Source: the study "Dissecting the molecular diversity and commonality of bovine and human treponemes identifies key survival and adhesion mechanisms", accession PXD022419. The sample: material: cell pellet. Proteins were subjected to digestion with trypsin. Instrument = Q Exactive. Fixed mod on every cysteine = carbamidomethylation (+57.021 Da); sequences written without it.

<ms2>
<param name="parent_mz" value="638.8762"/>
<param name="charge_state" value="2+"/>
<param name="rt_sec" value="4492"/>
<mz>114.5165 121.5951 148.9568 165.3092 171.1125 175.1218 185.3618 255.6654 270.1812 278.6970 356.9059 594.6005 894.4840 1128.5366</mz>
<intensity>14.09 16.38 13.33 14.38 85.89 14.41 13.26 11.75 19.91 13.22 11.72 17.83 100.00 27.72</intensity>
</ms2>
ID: AVVLPSIAGFFR (prob. 0.90)
Mods: none; Share of listed intensity explained: 59%; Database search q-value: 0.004; From protein: HD domain-containing protein (HMPREF9195_01447, A0AA87TES1); Precursor neutral mass: 1275.738 Da
Peak assignments: 175.1218 -> y1 +R, 894.4840 -> y8, 171.1125 -> b2 +AV, 270.1812 -> b3 +V